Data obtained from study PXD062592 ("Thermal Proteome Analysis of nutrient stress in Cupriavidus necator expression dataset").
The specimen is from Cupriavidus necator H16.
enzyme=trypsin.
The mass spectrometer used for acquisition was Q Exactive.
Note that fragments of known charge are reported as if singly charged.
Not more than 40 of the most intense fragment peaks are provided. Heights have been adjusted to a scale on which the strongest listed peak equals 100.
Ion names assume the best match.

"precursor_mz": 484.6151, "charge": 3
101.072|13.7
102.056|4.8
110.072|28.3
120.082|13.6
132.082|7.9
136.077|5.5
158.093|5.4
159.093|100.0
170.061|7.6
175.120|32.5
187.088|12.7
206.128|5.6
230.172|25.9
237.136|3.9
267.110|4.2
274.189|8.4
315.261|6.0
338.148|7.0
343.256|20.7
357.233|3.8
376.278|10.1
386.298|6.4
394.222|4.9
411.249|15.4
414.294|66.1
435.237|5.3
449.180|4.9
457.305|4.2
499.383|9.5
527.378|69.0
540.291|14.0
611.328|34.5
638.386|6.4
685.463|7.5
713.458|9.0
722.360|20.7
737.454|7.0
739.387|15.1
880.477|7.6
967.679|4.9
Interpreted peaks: 101.072 -> Q immonium, 102.056 -> E immonium, 110.072 -> H immonium, 158.093 -> y1-NH3+, 159.093 -> W immonium, 175.120 -> y1+, 206.128 -> y3++, 230.172 -> whole tag, 237.136 -> int HV, 267.110 -> int EH, 274.189 -> y2+, 315.261 -> a1+, 338.148 -> int AEH, 343.256 -> b1+, 386.298 -> a2+, 394.222 -> y3-NH3+, 411.249 -> y3+, 414.294 -> b2+, 499.383 -> a3+, 527.378 -> b3+, 540.291 -> y4+, 611.328 -> y5+, 685.463 -> a4+, 713.458 -> b4+, 722.360 -> y6-NH3+, 739.387 -> y6+
Best hit: [+229.1629]-LALWQAEHVR
Match confidence: confident
Cleavages seen: 9 of 9 | From protein: Porphobilinogen deaminase (hemC, Q0K7M5) | Stretches of unproven order: none